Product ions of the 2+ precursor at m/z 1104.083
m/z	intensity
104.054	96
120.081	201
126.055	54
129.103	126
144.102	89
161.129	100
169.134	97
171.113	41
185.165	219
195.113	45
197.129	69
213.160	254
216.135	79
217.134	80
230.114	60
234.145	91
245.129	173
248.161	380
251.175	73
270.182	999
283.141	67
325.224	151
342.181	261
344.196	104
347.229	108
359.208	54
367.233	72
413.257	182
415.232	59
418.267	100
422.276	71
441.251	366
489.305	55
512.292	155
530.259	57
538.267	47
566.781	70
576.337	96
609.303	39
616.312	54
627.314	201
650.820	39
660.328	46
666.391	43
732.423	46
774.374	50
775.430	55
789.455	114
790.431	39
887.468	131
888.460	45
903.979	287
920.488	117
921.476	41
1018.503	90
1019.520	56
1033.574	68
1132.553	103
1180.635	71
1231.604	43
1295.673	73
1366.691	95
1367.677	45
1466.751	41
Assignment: no confident match
Measured neutral mass: 2206.151 Da

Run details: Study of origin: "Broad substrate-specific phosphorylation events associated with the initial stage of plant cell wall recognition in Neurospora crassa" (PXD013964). The material is from Neurospora crassa. Sample details: strain: FGSC 2489; genotype: wild type; medium: Vogel's salts, pre-grown on 2% sucrose; treatment: D-galacturonic acid + L-rhamnose; dose: 1 mM each; time: 2 minute. The peptides come from proteins digested with trypsin. The instrument used was Q Exactive.